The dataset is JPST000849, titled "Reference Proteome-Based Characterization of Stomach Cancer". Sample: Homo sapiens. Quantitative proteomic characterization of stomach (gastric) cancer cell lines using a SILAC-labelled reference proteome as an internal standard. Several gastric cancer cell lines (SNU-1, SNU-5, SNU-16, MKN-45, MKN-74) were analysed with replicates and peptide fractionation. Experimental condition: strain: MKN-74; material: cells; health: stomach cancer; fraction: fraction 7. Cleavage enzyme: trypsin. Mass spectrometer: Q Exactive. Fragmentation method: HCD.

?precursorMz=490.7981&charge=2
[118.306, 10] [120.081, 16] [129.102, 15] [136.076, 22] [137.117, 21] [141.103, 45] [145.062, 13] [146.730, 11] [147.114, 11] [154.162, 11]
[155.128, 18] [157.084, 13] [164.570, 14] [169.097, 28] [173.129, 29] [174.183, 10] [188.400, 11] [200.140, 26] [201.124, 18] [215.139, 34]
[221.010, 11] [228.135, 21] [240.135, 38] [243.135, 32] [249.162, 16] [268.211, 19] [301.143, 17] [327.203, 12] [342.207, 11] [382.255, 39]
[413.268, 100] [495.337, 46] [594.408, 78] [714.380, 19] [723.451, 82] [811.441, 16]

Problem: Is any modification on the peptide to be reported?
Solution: The answer is yes: a heavy SILAC label on K9.

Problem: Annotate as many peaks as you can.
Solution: 155.13 [y1 +K(+8)], 268.21 [y2 +L], 382.26 [y3 +N], 495.34 [y4 +L], 594.41 [y5 +V], 723.45 [y6 +E], 145.06 [b2 +GS], 137.12 [y1-H2O], 240.14 [b3-H2O], 327.20 [internal VLN]

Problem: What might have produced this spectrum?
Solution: GSLEVLNLK(+8) [0.99]

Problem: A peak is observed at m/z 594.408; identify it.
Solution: m/z: 594.408 | Ion: y5 | Description: the last 5 residues (VLNLK), charge 1+

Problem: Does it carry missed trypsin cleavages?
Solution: None were missed.

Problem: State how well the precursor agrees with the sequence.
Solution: Calculated m/z 490.7969 implies an error of +2.3 ppm.